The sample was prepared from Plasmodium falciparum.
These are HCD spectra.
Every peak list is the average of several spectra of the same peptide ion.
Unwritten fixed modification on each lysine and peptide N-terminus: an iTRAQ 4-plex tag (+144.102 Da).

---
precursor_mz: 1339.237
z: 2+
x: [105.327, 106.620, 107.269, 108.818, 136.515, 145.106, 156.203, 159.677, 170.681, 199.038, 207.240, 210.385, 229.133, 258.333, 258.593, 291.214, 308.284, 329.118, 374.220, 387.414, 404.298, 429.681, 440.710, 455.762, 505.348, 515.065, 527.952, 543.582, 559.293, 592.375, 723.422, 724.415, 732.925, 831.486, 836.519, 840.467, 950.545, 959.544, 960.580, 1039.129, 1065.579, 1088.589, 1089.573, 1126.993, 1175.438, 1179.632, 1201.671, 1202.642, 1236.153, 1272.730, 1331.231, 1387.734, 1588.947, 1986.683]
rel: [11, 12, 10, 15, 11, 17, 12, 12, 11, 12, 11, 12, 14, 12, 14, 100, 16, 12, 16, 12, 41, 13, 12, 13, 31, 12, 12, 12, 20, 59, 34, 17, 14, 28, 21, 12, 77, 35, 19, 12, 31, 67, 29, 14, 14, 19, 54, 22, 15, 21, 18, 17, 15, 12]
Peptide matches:
- TQANKQELANINNNLMSTLK (99%)
Modified residues: only the fixed ones
Molecular formula: C105[13C]9H197N32[15N]3O36S
Monoisotopic mass: 2676.4594 Da
Cleavages seen: 14 of 19
Order not fixed by the main ion series: T1-Q2, A3-N4, N10-N13
Interpreted peaks: {"y1": 291.214, "y7": 950.545, "b7": 1088.589, "y4": 592.375, "b8": 1201.671, "y2": 404.298, "b6": 959.544, "y5": 723.422, "y3": 505.348, "b5": 831.486, "y6": 836.519, "b9": 1272.730, "b4": 559.293, "intact tag": 145.106, "y5 iso1": 724.415, "y11-H2O": 1387.734, "b2": 374.220}